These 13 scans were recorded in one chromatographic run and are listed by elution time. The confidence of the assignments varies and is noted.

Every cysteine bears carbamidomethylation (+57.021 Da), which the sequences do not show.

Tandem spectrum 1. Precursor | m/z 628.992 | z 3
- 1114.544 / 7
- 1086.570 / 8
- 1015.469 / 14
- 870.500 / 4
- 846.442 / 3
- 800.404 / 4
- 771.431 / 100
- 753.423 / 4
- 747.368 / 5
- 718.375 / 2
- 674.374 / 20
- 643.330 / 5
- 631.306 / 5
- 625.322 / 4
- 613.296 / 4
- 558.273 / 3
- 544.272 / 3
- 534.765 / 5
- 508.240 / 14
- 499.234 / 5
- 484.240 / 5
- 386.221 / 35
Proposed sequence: MHSKFPASEVPPTETVK
Estimated probability: 90%
Annotation:
y7^2+ 386.221
b4 484.240
b9-H2O^2+ 499.234
b9^2+ 508.240
b5-H2O 613.296
int(PPTETV) 625.322
b5 631.306
y6 674.374
y7-H2O 753.423
y7 771.431
y8 870.500
b9 1015.469
y10 1086.570
b10 1114.544

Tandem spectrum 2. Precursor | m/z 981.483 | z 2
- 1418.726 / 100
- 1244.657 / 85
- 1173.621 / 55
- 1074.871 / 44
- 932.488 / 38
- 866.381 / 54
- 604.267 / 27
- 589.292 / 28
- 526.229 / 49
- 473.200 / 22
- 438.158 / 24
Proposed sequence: [Acetyl]-ATNGSASSAQLSQKEADVR
Estimated probability: 90%
Annotation:
b5 473.200
b6-H2O 526.229
y5 589.292
y8 932.488
y10 1173.621
y11 1244.657
y13 1418.726

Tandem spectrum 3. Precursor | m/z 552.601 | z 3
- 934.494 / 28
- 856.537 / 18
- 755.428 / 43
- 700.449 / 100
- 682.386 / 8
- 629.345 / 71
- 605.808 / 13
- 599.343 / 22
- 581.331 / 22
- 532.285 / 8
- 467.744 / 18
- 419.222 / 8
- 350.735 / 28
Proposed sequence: SETQFEPHAPPPYR
Estimated probability: 90%
Annotation:
y7^2+ 419.222
y8^2+ 467.744
y4 532.285
y10^2+ 605.808
y5 629.345
y8 934.494

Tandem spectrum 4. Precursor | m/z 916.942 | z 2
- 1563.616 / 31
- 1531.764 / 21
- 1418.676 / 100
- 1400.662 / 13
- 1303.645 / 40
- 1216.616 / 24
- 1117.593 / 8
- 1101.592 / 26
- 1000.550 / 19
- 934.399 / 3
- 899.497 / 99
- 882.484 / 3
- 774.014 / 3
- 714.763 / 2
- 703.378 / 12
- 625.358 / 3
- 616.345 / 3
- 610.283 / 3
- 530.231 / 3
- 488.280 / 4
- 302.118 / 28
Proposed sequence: DWIDSDTTPVSQALER
Estimated probability: 99%
Annotation:
b2 302.118
y4 488.280
b4 530.231
y5 616.345
y6 703.378
y8-NH3 882.484
y8 899.497
y9 1000.550
y10 1101.592
y11 1216.616
y12 1303.645
y13-H2O 1400.662
y13 1418.676
y14 1531.764

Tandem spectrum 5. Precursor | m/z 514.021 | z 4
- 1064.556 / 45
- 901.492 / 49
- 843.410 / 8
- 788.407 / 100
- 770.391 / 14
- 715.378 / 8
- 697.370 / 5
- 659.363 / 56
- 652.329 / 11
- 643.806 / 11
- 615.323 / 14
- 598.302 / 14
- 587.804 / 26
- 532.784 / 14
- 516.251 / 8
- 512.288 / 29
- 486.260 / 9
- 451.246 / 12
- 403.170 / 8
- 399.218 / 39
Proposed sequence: QKQFTVEQYIEFLSHR
Estimated probability: 90%
Annotation:
y7^2+ 451.246
y8^2+ 532.784
y9-H2O^2+ 587.804
b5-H2O 615.323
y10-H2O^2+ 652.329
y5 659.363
b6-NH3 715.378
y6-H2O 770.391
y6 788.407
y7 901.492
y8 1064.556

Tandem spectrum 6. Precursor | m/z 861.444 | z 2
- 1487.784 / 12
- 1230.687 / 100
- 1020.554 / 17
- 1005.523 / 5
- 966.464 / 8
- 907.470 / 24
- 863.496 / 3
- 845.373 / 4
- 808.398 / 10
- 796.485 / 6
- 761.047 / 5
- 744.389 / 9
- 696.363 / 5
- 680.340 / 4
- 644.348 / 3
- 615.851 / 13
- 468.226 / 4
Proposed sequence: YAPCPLLVQYVDAGR
Estimated probability: 90%
Annotation:
y11^2+ 615.851
y6 680.340
y13^2+ 744.389
y7 808.398
y8 907.470
y9 1020.554
y11 1230.687
y13 1487.784

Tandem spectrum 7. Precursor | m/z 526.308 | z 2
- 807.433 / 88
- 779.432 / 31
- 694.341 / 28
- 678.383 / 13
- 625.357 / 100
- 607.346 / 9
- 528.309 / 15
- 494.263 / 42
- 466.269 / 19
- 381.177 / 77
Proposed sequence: LAELPPGEII
Estimated probability: 90%
Annotation:
int(PPGE) 381.177
int(PPGEI) 494.263
y5 528.309
y6-H2O 607.346
y6 625.357
b7 678.383
a8 779.432
b8 807.433

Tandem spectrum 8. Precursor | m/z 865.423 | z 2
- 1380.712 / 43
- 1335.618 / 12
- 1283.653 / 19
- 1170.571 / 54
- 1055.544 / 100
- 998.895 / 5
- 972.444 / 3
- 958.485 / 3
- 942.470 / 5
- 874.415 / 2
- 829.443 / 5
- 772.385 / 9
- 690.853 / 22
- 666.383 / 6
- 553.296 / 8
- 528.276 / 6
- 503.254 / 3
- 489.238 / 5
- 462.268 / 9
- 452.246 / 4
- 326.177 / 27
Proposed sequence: GEYPLDPEYLTSAFK
Estimated probability: 99%
Annotation:
y4 452.246
y9^2+ 528.276
y5 553.296
y6 666.383
y12^2+ 690.853
y13^2+ 772.385
y7 829.443
y8 958.485
y9 1055.544
y10 1170.571
y11 1283.653
y12 1380.712

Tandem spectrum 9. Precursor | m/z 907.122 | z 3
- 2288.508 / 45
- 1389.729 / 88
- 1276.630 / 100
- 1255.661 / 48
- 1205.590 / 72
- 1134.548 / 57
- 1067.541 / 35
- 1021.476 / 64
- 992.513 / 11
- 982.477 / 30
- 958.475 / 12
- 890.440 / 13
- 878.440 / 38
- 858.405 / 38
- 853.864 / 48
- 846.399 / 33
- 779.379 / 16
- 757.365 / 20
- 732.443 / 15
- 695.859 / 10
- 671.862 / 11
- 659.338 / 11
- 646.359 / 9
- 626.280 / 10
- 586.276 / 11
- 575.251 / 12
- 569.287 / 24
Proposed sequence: TLADNAGLNAM[Oxidation]EIIAALYTGHGSGNTK
Estimated probability: 90%
Annotation:
b6 586.276
b7-NH3 626.280
y8 757.365
y9 858.405
y19^2+ 982.477
y10 1021.476
y21^2+ 1067.541
y11 1134.548
y12 1205.590
y13 1276.630
y14 1389.729

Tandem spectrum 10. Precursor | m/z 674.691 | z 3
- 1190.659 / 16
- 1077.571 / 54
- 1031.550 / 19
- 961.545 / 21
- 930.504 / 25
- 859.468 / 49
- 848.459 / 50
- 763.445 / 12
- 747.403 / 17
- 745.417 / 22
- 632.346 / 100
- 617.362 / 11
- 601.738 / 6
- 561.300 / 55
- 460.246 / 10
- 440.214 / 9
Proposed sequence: VSLADALTGYTANIATLDGR
Estimated probability: 90%
Annotation:
y4 460.246
y5 561.300
y6 632.346
y7 745.417
y8 859.468
y9 930.504
y10 1031.550

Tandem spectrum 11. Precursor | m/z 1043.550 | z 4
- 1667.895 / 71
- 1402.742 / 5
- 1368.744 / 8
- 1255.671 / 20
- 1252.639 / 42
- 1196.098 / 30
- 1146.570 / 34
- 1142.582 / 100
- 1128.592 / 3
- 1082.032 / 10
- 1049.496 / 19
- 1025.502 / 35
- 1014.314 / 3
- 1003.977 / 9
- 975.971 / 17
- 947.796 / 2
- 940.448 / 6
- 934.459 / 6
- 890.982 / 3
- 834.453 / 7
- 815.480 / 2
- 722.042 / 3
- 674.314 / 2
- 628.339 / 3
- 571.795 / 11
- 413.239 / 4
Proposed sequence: KPDFDAFIDPQKQYADAVIEVLPTTLIPDDNEGKVLR
Estimated probability: 90%
Annotation:
int(AVIE) 413.239
y10^2+ 571.795
y11^2+ 628.339
b6 674.314
y7 815.480
y15^2+ 834.453
b8 934.459
b16^2+ 940.448
b17^2+ 975.971
b18^2+ 1025.502
b9 1049.496
b19^2+ 1082.032
y10 1142.582
b20^2+ 1146.570
b21^2+ 1196.098
b22^2+ 1252.639
y11 1255.671
y12 1368.744
y15 1667.895

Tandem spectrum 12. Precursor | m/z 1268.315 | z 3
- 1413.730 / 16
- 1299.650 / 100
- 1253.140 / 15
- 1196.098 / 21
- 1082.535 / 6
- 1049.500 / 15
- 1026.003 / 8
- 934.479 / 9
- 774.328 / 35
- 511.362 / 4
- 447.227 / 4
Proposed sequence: KPDFDAFIDPQKQYADAVIEVLPTTLIPDDNEGK
Estimated probability: 60%
Competing matches: none of these [40%]
Annotation:
y4 447.227
y7 774.328
b8 934.479
b9 1049.500
b21^2+ 1196.098
y12 1299.650

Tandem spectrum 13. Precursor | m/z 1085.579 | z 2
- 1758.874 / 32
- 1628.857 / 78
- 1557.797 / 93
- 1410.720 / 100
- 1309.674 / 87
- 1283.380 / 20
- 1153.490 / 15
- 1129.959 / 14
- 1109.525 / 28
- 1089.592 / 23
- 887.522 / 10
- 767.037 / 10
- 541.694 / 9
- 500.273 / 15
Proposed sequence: ISVLEAFTGYTVNLTTLDGR
Estimated probability: 90%
Annotation:
y10 1089.592
y12 1309.674
y13 1410.720
y14 1557.797

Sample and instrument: The sample is from Arabidopsis thaliana. The protease used was trypsin. The experiment used Q Exactive as its mass spectrometer.